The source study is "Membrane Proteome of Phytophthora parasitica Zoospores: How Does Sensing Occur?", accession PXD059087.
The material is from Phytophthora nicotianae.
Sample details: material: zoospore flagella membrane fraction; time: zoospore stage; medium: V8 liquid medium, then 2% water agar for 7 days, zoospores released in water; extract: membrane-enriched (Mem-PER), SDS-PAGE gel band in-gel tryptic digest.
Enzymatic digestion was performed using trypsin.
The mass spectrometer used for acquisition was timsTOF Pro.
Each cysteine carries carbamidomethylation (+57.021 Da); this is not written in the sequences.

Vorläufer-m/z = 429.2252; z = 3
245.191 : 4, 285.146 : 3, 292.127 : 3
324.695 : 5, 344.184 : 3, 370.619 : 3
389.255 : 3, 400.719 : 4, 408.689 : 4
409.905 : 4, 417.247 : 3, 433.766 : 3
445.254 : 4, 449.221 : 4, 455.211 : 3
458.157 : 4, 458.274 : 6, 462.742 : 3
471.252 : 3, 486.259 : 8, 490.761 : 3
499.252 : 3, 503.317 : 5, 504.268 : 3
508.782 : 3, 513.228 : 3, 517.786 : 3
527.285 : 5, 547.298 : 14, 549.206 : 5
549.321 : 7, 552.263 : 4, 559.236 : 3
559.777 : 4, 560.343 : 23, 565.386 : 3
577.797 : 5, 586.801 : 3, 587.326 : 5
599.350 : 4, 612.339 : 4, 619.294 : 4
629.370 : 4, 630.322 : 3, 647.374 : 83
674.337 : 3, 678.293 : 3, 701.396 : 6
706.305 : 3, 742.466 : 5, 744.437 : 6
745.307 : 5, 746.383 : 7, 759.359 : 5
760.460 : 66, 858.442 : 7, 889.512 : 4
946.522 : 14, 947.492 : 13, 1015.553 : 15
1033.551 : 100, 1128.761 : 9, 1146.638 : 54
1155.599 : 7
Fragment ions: y4 499.252, y5 +L 612.339, y10 2+ 586.801, b6 674.337, b8 2+ +LH 462.742, b10 2+ +TE 577.797, y3-H2O 344.184, b5-H2O 2+ 285.146, b9-H2O 2+ 504.268
Peptide: IKDTESLHTEL (prob. 90%)
Modifications: none; Molecular formula: C55H92N14O21; Calculated monoisotopic mass: 1284.6561 Da; Intensity explained: 5%; Bonds covered: 5 of 10; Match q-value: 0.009; Measured neutral mass: 1284.654 Da